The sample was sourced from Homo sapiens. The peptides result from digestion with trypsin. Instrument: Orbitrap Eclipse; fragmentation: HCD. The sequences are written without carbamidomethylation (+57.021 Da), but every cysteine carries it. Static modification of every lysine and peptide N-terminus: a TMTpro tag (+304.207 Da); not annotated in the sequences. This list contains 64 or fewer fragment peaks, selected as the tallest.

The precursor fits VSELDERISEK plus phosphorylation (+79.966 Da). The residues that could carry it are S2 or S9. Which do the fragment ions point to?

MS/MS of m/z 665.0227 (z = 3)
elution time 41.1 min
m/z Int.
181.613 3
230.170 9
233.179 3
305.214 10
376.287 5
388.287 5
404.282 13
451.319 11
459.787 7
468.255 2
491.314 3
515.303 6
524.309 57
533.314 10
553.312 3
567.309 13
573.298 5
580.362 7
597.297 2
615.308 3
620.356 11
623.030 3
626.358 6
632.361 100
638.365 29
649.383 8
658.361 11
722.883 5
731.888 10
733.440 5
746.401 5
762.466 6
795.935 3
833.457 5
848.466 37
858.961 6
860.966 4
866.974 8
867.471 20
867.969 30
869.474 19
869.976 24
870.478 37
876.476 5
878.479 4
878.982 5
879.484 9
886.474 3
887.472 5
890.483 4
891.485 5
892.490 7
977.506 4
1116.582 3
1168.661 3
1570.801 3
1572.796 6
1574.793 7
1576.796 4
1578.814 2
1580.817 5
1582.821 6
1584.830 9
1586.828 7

The observation of b7++ at 567.309, b3+ at 620.356 and b5+ at 848.466 is consistent with S9 and inconsistent with S2. The modification sits at S9, so the peptide is VSELDERIS[+79.9663]EK.

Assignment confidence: 99%
Peaks accounted for: whole tag = 305.214, a1+ = 376.287, b1+ = 404.282, y1+ = 451.319, y5-H3PO4++ = 459.787, b2+ = 491.314, y6-H3PO4++ = 524.309, b7++ = 567.309, y6++ = 573.298, y2+ = 580.362, b3+ = 620.356, prec-H3PO4+++ = 632.361, y8-H3PO4++ = 638.365, y3-H3PO4+ = 649.383, b9-H3PO4++ = 658.361, b10-H3PO4++ = 722.883, b4+ = 733.440, y10-H3PO4++ = 746.401, y4-H3PO4+ = 762.466, b5+ = 848.466, b6+ = 977.506, b7-NH3+ = 1116.582